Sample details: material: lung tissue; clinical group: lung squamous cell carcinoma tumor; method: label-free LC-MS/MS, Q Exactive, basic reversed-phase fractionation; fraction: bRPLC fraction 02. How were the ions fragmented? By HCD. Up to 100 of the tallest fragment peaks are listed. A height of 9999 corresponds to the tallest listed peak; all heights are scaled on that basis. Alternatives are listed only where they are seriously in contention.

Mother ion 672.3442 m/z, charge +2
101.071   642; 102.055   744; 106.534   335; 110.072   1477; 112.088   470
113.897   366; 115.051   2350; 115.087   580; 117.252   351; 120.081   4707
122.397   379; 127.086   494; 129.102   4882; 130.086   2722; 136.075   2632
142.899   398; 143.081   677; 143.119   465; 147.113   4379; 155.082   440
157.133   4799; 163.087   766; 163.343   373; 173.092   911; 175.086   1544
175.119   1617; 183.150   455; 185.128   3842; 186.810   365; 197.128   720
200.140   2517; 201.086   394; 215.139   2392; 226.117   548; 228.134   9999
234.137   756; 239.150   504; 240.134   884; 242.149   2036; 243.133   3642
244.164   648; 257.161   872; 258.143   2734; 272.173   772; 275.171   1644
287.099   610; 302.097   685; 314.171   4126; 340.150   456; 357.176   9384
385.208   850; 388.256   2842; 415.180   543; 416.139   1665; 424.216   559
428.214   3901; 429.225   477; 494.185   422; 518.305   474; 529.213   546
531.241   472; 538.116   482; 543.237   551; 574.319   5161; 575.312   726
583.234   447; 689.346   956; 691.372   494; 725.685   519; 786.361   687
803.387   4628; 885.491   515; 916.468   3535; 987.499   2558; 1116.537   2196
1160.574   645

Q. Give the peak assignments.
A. 147.113 = y1 +K | 275.171 = y2 +Q | 388.256 = y3 +L | 574.319 = y5 +GE | 689.346 = y6 +D | 803.387 = y7 +N | 916.468 = y8 +L | 115.051 = b1 +(carb)-A | 228.134 = b2 +I | 357.176 = b3 +E | 428.214 = b4 +A | 129.102 = y1-18 | 130.086 = y1-17 | 257.161 = y2-18 | 258.143 = y2-17 | 786.361 = y7-17 | 200.140 = a2 | 157.133 = internal AL-28 | 173.092 = internal EA-28 | 185.128 = internal AL | 201.086 = internal EA | 215.139 = internal IE-28 | 242.149 = internal LQ | 243.133 = internal IE | 287.099 = internal NDG | 302.097 = internal DGE | 314.171 = internal IEA | 415.180 = internal DGEL | 416.139 = internal NDGE | 101.071 = immonium Q | 102.055 = immonium E

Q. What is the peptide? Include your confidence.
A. (carb)-AIEALNDGELQK
Conf.: secure, 99%
Not ruled out: -

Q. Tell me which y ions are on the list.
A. y1, y2, y3, y5, y6, y7 and y8.

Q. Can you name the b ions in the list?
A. b1, b2, b3 and b4.

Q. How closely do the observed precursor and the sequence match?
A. From the calculated m/z, 672.3437, an error of +0.7 ppm follows.

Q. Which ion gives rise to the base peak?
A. Identity of m/z 228.134: b2 - the first 2 residues (AI), charge 1+.